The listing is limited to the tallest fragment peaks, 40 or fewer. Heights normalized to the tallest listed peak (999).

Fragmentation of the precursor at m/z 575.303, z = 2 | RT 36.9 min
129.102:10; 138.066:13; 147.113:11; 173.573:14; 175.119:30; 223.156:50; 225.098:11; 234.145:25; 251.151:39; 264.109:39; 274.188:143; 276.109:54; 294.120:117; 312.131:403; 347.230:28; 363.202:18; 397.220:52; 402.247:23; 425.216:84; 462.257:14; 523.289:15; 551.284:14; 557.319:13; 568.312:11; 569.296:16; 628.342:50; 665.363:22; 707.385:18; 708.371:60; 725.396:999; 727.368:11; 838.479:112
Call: SSHIPPENIR
Confidence in the match: secure, 99%
Theoretical neutral mass: 1148.5938 Da
Matched intensity: 83%
Backbone bonds with an ion: 5 of 9
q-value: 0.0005
From protein: Predicted gene 5938 (Gm5938, A2AEN9)
Precursor neutral mass: 1148.591 Da
Peptide ends: one end was not made by the enzyme
Labelled peaks: 725.396 (y6); 312.131 (b3); 294.120 (b3-H2O); 838.479 (y7); 425.216 (b4); 708.371 (y6-NH3); 397.220 (a4); 223.156 (int(HI-CO)); 628.342 (y5); 251.151 (int(HI)); 175.119 (y1); 402.247 (y3); 363.202 (y6++); 707.385 (y6-H2O); 551.284 (int(PPENI)); 225.098 (int(SH))

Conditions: The sample originates from Mus musculus. The sample: material: lacrimal gland; strain: BALB/c; health: healthy control; time: 38 weeks of age; extract: urea lysate, S-Trap tryptic digest. Protease: trypsin. Fragmentation by HCD; spectra measured on Orbitrap Fusion ETD.